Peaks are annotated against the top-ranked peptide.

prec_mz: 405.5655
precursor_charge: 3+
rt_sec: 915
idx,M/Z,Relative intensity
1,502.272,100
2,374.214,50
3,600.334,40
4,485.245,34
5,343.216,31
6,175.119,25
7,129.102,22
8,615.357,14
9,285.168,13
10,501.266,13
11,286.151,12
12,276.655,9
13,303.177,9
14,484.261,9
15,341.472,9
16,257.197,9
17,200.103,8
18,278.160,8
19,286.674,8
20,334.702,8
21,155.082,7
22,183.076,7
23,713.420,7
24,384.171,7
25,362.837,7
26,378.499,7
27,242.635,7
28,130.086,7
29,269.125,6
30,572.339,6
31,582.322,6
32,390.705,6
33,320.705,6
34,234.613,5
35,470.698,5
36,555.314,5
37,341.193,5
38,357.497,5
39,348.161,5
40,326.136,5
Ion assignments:
y1 175.119
y2 303.177
y3 374.214
y4 502.272
y5 615.357
b2 257.197
b2 2+ 129.102
b4 501.266
b5 600.334
b6 713.420
y2-H2O 285.168
y2-NH3 286.151
y4-H2O 484.261
y4-NH3 485.245
b5-H2O 582.322
a5 572.339
int(QA) 200.103
Top hit: KKEDVIQAQR - almost certain
Modified residues: none; Chemical formula: C51H91N17O17; Error: -2.6 ppm; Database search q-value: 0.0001; Measured neutral mass: 1213.675 Da; Order not shown by the fragments: E3-D4

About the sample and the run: Source species: Marchantia polymorpha. Proteins were subjected to digestion with trypsin. Instrument: Orbitrap Exploris 480, HCD.